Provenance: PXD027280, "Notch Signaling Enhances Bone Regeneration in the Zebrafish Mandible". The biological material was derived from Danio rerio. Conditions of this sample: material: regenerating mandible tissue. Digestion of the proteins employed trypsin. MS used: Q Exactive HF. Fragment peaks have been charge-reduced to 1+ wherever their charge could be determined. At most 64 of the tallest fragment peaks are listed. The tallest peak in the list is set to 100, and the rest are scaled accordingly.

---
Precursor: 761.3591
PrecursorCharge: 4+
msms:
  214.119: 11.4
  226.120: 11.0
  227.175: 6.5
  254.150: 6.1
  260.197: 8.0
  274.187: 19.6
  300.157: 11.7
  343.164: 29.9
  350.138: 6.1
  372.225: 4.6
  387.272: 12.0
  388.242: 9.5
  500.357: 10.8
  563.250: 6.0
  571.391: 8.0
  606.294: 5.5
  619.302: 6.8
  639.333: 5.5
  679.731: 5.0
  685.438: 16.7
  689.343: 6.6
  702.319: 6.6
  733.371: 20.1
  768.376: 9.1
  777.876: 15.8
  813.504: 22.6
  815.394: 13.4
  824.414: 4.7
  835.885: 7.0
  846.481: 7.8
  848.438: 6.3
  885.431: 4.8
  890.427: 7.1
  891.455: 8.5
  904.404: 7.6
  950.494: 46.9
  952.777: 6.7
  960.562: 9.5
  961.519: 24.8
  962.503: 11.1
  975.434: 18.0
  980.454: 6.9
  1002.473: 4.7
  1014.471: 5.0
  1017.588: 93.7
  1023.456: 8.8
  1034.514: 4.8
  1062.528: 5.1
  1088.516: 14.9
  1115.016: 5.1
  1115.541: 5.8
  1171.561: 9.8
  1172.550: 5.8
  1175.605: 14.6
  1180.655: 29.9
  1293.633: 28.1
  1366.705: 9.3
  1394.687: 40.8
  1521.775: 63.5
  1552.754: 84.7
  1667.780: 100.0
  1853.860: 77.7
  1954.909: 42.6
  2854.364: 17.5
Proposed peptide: STFQTHLC(+57.02)ITWDSATGLTGFWEDGRR
Confidence: 90%
Theoretical neutral mass: 3041.4090 Da
Share of listed intensity explained: 45%
Source protein: Pentraxin family member (crp3, A8KBB1)
Species: Danio rerio
Residues the ladder does not order: S1-T2, F3-H6, G16-D23, G24-R26
Peak labels:
* 388.242 = y3
* 1293.633 = y11
* 1394.687 = y12
* 733.371 = y13++
* 1552.754 = y14
* 1667.780 = y15
* 1853.860 = y16
* 1954.909 = y17
* 1034.514 = y18++
* 2854.364 = y24
* 702.319 = b6
* 815.394 = b7
* 975.434 = b8
* 1088.516 = b9
* 689.343 = y12-NH3++
* 768.376 = y14-NH3++
* 1171.561 = b10-H2O
* 1172.550 = b10-NH3
* 1002.473 = b18-NH3++